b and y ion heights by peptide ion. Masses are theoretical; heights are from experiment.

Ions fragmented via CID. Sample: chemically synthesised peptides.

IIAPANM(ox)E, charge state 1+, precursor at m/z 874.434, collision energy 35
409.139; 40 = y3 / 577.229; 999 = y5 / 580.345; 20 = b6 / 648.266; 370 = y6
727.381; 40 = b7

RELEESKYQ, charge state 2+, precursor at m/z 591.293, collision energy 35
264.642; 20 = b4^2 / 286.151; 30 = b2 / 310.140; 460 = y2 / 372.680; 10 = b6^2
399.235; 50 = b3 / 436.727; 20 = b7^2 / 438.235; 50 = y3 / 518.259; 649 = b8^2
525.267; 190 = y4 / 528.278; 180 = b4 / 654.309; 60 = y5 / 657.320; 380 = b5
744.352; 220 = b6 / 783.352; 20 = y6 / 872.447; 999 = b7 / 896.436; 20 = y7
1025.479; 30 = y8 / 1035.510; 230 = b8

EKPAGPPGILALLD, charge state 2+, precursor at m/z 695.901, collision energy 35
247.129; 240 = y2 / 258.145; 100 = b2 / 339.184; 20 = b7^2 / 355.198; 80 = b3
360.213; 90 = y3 / 424.237; 30 = b9^2 / 426.235; 90 = b4 / 431.250; 80 = y4
480.779; 90 = b10^2 / 483.256; 80 = b5 / 516.298; 140 = b11^2 / 544.334; 190 = y5
572.840; 649 = b12^2 / 580.309; 160 = b6 / 629.382; 999 = b13^2 / 631.379; 250 = y13^2
657.418; 300 = y6 / 677.362; 130 = b7 / 714.440; 50 = y7 / 734.383; 40 = b8
811.492; 60 = y8 / 847.467; 220 = b9 / 908.545; 220 = y9 / 960.551; 260 = b10
965.567; 180 = y10 / 1031.588; 310 = b11 / 1133.656; 679 = y12 / 1144.672; 340 = b12

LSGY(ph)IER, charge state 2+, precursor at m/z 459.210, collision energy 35
175.119; 50 = y1 / 201.123; 230 = b2 / 258.145; 10 = b3 / 304.162; 40 = y2
359.152; 170 = y5^2 / 402.668; 270 = y6^2 / 417.246; 100 = y3 / 501.174; 70 = b4
614.259; 70 = b5 / 660.275; 60 = y4 / 717.297; 999 = y5 / 743.301; 50 = b6
804.329; 470 = y6

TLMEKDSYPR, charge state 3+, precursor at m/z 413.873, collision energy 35
215.139; 90 = b2 / 272.172; 20 = y2 / 383.198; 10 = y6^2 / 403.192; 20 = b7^2
447.719; 30 = y7^2 / 484.723; 20 = b8^2 / 513.240; 999 = y8^2 / 569.782; 20 = y9^2

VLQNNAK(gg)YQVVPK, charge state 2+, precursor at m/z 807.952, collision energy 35
244.166; 330 = y2 / 341.218; 50 = b3 / 343.234; 240 = y3 / 442.302; 70 = y4
455.261; 30 = b4 / 523.275; 10 = b8^2 / 523.803; 30 = y8^2 / 569.304; 60 = b5
570.361; 180 = y5 / 580.825; 30 = y9^2 / 587.304; 20 = b9^2 / 636.838; 70 = b10^2
637.846; 70 = y10^2 / 640.341; 70 = b6 / 686.373; 40 = b11^2 / 701.875; 280 = y11^2
733.424; 430 = y6 / 734.899; 150 = b12^2 / 758.418; 170 = y12^2 / 882.479; 170 = b7
975.562; 250 = y7 / 1045.542; 110 = b8 / 1046.599; 260 = y8 / 1160.642; 170 = y9
1173.601; 70 = b9 / 1272.670; 340 = b10 / 1274.685; 260 = y10 / 1371.738; 999 = b11
1402.744; 30 = y11 / 1468.791; 20 = b12

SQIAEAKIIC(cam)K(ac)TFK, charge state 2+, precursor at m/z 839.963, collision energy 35
294.181; 60 = y2 / 329.182; 110 = b3 / 364.701; 10 = b7^2 / 395.229; 140 = y3
400.219; 80 = b4 / 421.243; 20 = b8^2 / 477.785; 20 = b9^2 / 529.262; 140 = b5
565.334; 240 = y4 / 575.836; 70 = y9^2 / 600.299; 190 = b6 / 640.358; 60 = y10^2
642.853; 30 = b11^2 / 675.876; 270 = y11^2 / 693.376; 80 = b12^2 / 725.365; 619 = y5
728.394; 100 = b7 / 732.418; 450 = y12^2 / 766.911; 370 = b13^2 / 796.447; 90 = y13^2
951.533; 999 = y7 / 954.562; 320 = b9 / 1079.628; 649 = y8 / 1114.593; 90 = b10
1150.665; 649 = y9 / 1279.708; 400 = y10 / 1284.698; 120 = b11 / 1350.745; 380 = y11
1385.746; 120 = b12 / 1463.829; 90 = y12 / 1532.814; 80 = b13

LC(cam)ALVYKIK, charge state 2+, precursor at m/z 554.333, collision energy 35
260.197; 70 = y2 / 274.122; 230 = b2 / 345.159; 290 = b3 / 388.292; 70 = y3
417.776; 20 = y7^2 / 424.739; 10 = b7^2 / 458.243; 90 = b4 / 481.281; 10 = b8^2
497.791; 470 = y8^2 / 557.312; 10 = b5 / 650.424; 390 = y5 / 720.375; 50 = b6
763.508; 380 = y6 / 834.545; 999 = y7 / 848.470; 50 = b7 / 961.554; 160 = b8
994.575; 70 = y8

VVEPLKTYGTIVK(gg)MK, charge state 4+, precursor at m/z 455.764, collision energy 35
147.113; 40 = y1 / 199.144; 210 = b2 / 244.819; 10 = y5^3 / 260.649; 50 = y3^2
278.153; 290 = y2 / 297.509; 20 = y7^3 / 310.183; 420 = y4^2 / 328.187; 160 = b3
351.864; 20 = y8^3 / 366.725; 140 = y5^2 / 384.237; 30 = b7^2 / 417.249; 90 = y6^2
425.239; 40 = b4 / 428.244; 90 = y10^3 / 445.760; 110 = y7^2 / 465.768; 20 = b8^2
494.279; 30 = b9^2 / 498.290; 270 = y12^3 / 514.968; 190 = b13^3 / 520.291; 999 = y3
527.292; 90 = y8^2 / 538.324; 60 = b5 / 541.304; 100 = y13^3 / 544.803; 200 = b10^2
558.648; 80 = b14^3 / 574.327; 270 = y14^3 / 577.816; 40 = y9^2 / 601.345; 330 = b11^2
619.360; 659 = y4 / 641.863; 30 = y10^2 / 650.879; 40 = b12^2 / 666.419; 30 = b6
698.405; 20 = y11^2 / 732.444; 40 = y5 / 746.931; 70 = y12^2 / 767.466; 10 = b7
771.948; 10 = b13^2 / 890.513; 20 = y7 / 1088.599; 60 = b10

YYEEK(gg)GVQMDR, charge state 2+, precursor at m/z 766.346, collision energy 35
290.146; 70 = y2 / 327.134; 100 = b2 / 414.182; 10 = b5^2 / 421.186; 240 = y3
456.177; 60 = b3 / 474.240; 40 = y7^2 / 538.761; 20 = y8^2 / 549.245; 619 = y4
585.219; 130 = b4 / 603.283; 190 = y9^2 / 621.777; 40 = b9^2 / 648.313; 110 = y5
679.290; 40 = b10^2 / 684.814; 80 = y10^2 / 705.335; 999 = y6 / 827.357; 290 = b5
884.378; 40 = b6 / 947.473; 310 = y7 / 983.447; 300 = b7 / 1076.515; 230 = y8
1111.505; 100 = b8 / 1205.558; 200 = y9 / 1242.546; 60 = b9 / 1357.573; 90 = b10